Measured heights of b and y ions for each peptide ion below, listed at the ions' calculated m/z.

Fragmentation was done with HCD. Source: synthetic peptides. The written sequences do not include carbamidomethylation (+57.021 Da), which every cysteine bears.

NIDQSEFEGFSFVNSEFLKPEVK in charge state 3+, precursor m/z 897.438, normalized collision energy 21
147.113(30) y1
228.134(455) b2
246.181(15) y2
343.161(91) b3
471.220(91) b4
472.277(76) y4
558.252(61) b5
595.824(15) y10++
687.294(45) b6
762.409(61) y13++
835.943(15) y14++
864.454(182) y15++
928.975(121) y16++
1002.509(242) y17++
1067.031(182) y18++
1110.547(409) y19++
1174.576(151) y20++
1232.089(1000) y21++

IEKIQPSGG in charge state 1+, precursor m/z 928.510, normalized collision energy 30
220.093(200) y3
243.134(100) b2
317.146(400) y4
371.229(330) b3
445.204(330) y5
484.313(620) b4
558.288(50) y6
612.372(1000) b5
686.383(100) y7

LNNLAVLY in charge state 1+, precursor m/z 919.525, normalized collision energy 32
228.134(530) b2
295.165(70) y2
342.177(1000) b3
455.261(300) b4
526.298(340) b5
625.367(240) b6
738.451(30) b7

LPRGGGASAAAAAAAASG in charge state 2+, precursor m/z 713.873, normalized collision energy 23
163.071(50) y2
234.108(40) y3
305.146(40) y4
376.183(40) y5
419.730(30) b10++
447.220(40) y6
455.249(120) b11++
490.767(280) b12++
518.257(30) y7
526.286(600) b13++
561.804(1000) b14++
597.323(930) b15++
632.841(470) b16++
657.331(60) y17++
676.357(220) b17++
767.416(30) b9
838.453(60) b10
909.490(100) b11
980.527(90) b12
1051.564(130) b13
1122.601(110) b14
1193.639(70) b15
1264.676(20) b16

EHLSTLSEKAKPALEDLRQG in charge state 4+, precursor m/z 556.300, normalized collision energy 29
267.109(200) b2
360.199(40) y3
380.193(67) b3
415.722(13) y7++
442.589(27) y12+++
449.219(27) b8++
473.283(173) y4
499.767(93) y9++
502.616(13) b14+++
514.614(67) y14+++
548.785(27) b10++
552.309(1000) y15+++
563.814(27) y10++
568.273(40) b5
583.972(13) b16+++
585.992(27) y16+++
588.310(200) y5
599.333(40) y11++
615.002(227) y17+++
652.697(293) y18+++
663.380(93) y12++
681.357(27) b6
698.383(27) y19+++
717.353(213) y6
771.418(107) y14++
827.960(27) y15++
830.437(53) y7
878.484(27) y16++
901.474(27) y8
998.527(53) y9

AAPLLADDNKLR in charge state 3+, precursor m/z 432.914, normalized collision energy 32
143.081(330) b2
175.119(240) y1
208.653(40) y3++
240.134(40) b3
265.674(460) y4++
288.203(390) y2
323.188(210) y5++
380.701(260) y6++
416.220(760) y7++
416.298(200) y3
472.762(1000) y8++
529.304(360) y9++
530.341(280) y4
577.830(130) y10++
645.368(260) y5
760.395(450) y6
831.432(790) y7
944.516(410) y8
1057.600(90) y9